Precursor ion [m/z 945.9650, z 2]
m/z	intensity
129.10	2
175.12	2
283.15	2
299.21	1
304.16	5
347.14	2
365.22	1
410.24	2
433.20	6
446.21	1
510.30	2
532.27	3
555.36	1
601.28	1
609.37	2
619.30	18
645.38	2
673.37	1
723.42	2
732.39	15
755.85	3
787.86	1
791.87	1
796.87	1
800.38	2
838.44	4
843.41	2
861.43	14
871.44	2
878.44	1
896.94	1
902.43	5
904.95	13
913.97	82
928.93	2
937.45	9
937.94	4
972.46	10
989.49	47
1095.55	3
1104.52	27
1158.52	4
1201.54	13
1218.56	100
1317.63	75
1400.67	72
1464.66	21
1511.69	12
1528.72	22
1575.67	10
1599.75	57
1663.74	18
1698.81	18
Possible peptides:
1. KVAQM(ox)VNDQELSVEER	near certain, 99%
PTMs: oxidation on M5; Calculated mass: 1889.9153 Da; Mass error: +0.1 ppm; Explained intensity: 91%; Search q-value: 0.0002; Protein: 14-3-3 domain-containing protein (PPAR00522_LOCUS3004, A0A7S0YEX3); Location: 32-47; Residues the ladder does not order: K1-V2
Peaks accounted for: 175.12 -> y1, 304.16 -> y2, 433.20 -> y3, 532.27 -> y4, 619.30 -> y5, 732.39 -> y6, 861.43 -> y7, 989.49 -> y8, 1104.52 -> y9, 1218.56 -> y10, 1317.63 -> y11, 1464.66 -> y12, 796.87 -> y13++, 1663.74 -> y14, 299.21 -> b3, 673.37 -> b6, 843.41 -> y7-H2O, 972.46 -> y8-NH3, 1201.54 -> y10-NH3, 601.28 -> y10-NH3++, 1400.67 -> y12-CH4SO, 1528.72 -> y13-CH4SO, 787.86 -> y13-H2O++, 1599.75 -> y14-CH4SO, 410.24 -> b4-NH3, 510.30 -> b5-CH4SO, 609.37 -> b6-CH4SO, 723.42 -> b7-CH4SO, 838.44 -> b8-CH4SO, 1095.55 -> b10-CH4SO, 1698.81 -> b15-H2O, 645.38 -> a6, 913.97 -> precursor-CH4SO++, 937.45 -> precursor-NH3++, 347.14 -> AQM(ox) internal, 446.21 -> VAQM(ox) internal

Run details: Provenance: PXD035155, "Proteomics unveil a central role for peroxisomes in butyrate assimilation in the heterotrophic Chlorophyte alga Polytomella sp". The sample is from Polytomella sp. SAG 198.80. Sample details: strain: SAG 198.80; material: cells; medium: HAP medium with acetate (1 gC/L); time: exponential growth phase. Enzymatic digestion was performed using trypsin. Data acquired on Q Exactive HF.